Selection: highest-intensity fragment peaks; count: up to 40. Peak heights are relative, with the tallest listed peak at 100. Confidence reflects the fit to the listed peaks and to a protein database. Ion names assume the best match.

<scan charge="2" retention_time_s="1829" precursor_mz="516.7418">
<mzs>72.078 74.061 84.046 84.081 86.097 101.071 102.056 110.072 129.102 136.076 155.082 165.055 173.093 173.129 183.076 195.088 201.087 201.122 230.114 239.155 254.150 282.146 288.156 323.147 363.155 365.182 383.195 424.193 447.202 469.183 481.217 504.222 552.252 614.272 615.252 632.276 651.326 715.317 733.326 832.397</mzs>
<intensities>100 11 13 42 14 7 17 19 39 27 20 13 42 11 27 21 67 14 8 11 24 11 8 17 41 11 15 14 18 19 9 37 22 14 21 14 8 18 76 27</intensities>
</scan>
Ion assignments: [(447.202, "y4"), (504.222, "y5 +G"), (632.276, "y6 +Q"), (733.326, "y7 +T"), (832.397, "y8 +V"), (201.087, "b2 +EA"), (615.252, "y6-NH3"), (715.317, "y7-H2O"), (183.076, "b2-H2O"), (282.146, "b3-H2O"), (383.195, "b4-H2O"), (102.056, "a1"), (173.093, "a2"), (173.129, "VT-CO internal"), (195.088, "GH internal"), (201.122, "VT internal"), (230.114, "TQ internal"), (323.147, "QGH internal"), (424.193, "TQGH internal"), (74.061, "imm(T)"), (84.046, "imm(E-H2O)"), (101.071, "imm(Q)"), (110.072, "imm(H)"), (136.076, "imm(Y)")]
Suggested sequence: EAVTQGHGAY, 99%
Elemental formula: C44H65N13O16
Calculated monoisotopic mass: 1031.4672 Da
Precursor error: +1.8 ppm
Observed mass: 1031.469 Da
Order taken from the database: E1-A2, H7-Y10

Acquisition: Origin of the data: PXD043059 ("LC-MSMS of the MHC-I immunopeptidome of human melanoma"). Taxon: Homo sapiens. Protease digestion: not performed. Mass spectrometer: orbitrap.